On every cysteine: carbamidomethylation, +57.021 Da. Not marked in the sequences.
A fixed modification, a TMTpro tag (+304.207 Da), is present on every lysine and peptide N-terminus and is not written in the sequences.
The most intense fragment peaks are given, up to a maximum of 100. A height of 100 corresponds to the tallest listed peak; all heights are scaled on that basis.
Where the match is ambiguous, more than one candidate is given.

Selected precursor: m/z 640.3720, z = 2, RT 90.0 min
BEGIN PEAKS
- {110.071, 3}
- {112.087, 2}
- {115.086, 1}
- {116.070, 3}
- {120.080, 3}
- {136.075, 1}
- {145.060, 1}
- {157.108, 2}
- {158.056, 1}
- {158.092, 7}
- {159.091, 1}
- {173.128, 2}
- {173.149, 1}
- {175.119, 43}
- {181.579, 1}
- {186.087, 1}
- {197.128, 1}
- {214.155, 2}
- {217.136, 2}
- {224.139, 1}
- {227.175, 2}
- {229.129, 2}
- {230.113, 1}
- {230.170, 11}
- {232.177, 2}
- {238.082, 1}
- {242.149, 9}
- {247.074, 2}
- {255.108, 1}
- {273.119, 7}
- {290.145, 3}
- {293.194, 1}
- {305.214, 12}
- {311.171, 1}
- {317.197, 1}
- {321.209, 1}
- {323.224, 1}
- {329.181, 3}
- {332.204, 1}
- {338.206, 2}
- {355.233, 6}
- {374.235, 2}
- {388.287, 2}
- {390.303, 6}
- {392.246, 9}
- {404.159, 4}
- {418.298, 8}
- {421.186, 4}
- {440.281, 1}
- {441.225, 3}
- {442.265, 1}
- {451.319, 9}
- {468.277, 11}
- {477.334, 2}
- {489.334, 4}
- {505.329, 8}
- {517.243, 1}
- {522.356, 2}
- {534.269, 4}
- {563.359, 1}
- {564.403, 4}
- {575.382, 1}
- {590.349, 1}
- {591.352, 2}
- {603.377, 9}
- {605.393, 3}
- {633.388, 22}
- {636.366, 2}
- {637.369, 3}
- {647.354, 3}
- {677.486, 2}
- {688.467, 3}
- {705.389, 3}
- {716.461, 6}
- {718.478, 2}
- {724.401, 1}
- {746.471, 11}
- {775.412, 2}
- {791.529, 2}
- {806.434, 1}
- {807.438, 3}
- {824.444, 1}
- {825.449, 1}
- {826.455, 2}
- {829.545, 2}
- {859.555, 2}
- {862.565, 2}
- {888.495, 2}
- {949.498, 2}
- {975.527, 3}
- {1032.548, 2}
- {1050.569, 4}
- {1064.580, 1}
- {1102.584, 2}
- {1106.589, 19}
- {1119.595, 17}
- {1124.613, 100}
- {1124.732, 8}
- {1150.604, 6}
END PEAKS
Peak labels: y1 at 175.119, y2 at 290.145, y3 at 421.186, y4 at 534.269, y5 at 647.354, y6 at 775.412, y7 at 888.495, b1 at 392.246, b2 at 505.329, b3 at 633.388, b4 at 746.471, b5 at 859.555, y1-H2O at 157.108, y1-NH3 at 158.092, y2-NH3 at 273.119, y3-NH3 at 404.159, y4-NH3 at 517.243, a2 at 477.334, a3 at 605.393, a4 at 718.478, int(LQL) at 355.233, imm R-NH3 at 112.087, tag ion at 305.214
Top candidate: SLQLLMDR
Estimated confidence: 99%
PTMs: only the fixed ones
Formula: C49[13C]7H99N13[15N]2O16S
Calculated mass: 1278.7290 Da
Mass error: +0.3 ppm
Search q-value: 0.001
Taxon: Mus musculus
Order not shown by the fragments: none

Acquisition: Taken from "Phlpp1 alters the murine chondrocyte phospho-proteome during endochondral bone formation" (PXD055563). Sample: Mus musculus. Sample conditions: material: chondrocytes; extract: total protein (unenriched); fraction: 11. Digestion of the proteins employed trypsin. Instrument used: Orbitrap Fusion Lumos.